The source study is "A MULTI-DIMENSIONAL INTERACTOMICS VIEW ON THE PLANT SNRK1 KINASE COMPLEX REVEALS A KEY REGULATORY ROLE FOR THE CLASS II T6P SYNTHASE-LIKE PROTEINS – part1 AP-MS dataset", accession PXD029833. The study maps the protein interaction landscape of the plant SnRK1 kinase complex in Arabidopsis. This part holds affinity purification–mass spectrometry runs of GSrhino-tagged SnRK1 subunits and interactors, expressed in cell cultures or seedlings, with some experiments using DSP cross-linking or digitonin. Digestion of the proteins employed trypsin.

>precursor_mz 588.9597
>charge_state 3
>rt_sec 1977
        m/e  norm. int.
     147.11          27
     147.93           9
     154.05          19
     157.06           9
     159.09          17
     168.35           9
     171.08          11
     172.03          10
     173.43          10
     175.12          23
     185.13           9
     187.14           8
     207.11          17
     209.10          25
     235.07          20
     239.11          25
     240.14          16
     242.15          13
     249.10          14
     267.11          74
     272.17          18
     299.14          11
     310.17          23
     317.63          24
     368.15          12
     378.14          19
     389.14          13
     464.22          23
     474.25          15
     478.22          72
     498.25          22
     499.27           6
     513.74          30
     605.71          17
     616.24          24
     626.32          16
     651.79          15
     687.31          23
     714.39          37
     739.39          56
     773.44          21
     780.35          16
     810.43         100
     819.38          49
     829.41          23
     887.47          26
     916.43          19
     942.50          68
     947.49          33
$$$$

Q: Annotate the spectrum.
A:
147.11  y1
310.17  y2
498.25  y4
626.32  y5
739.39  y6
810.43  y7
947.49  y8
474.25  y8++
267.11  b2
317.63  b5++
478.22  b8++
513.74  b9++
249.10  b2-H2O
378.14  b3-H2O
616.24  b5-H2O
239.11  a2
368.15  a3
185.13  internal IA
209.10  internal AH
242.15  internal IQ

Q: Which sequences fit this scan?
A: HEEHTIAHAIQTSYK
Assignment confidence: 99%